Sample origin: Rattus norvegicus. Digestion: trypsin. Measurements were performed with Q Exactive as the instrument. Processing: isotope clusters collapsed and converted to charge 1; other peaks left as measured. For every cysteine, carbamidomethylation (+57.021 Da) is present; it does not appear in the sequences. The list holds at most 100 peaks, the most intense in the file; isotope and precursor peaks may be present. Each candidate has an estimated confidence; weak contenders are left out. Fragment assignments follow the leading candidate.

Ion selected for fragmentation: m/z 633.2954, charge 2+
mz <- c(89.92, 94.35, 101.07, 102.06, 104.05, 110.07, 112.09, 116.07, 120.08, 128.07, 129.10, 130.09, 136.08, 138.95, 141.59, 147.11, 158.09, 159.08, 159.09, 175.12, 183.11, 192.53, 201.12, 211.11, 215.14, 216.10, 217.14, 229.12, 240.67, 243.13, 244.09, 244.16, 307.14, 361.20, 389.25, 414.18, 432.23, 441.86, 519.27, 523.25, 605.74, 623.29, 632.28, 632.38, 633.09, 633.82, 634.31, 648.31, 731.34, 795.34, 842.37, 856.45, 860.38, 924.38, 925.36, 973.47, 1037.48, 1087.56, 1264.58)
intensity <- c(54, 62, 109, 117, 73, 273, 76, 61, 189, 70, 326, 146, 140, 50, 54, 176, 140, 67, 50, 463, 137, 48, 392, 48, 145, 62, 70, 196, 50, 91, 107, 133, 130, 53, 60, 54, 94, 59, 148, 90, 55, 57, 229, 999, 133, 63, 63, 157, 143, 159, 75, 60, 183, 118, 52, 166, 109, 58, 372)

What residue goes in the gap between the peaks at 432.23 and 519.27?
Gap: 87.04 | Match: serine (S) | Residue mass: 87.03

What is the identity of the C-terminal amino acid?
R = arginine.

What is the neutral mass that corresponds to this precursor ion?
Multiplying (m/z − 1.00728) by 2 gives a neutral mass of 1264.576 Da.

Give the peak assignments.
[(175.12, "y1 +R"), (361.20, "y2 +W"), (432.23, "y3 +A"), (519.27, "y4 +S"), (648.31, "y5 +E"), (795.34, "y6 +M[+15.9949]"), (924.38, "y7 +E"), (1037.48, "y8 +L"), (229.12, "b2 +EV"), (158.09, "y1-NH3"), (860.38, "y7-CH4SO"), (973.47, "y8-CH4SO"), (211.11, "b2-H2O"), (102.06, "a1"), (201.12, "a2"), (104.05, "imm M"), (112.09, "imm R-NH3"), (159.09, "imm W")]

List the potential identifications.
1. EVLEM[+15.9949]ESAWR - 99%

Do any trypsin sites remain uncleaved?
None.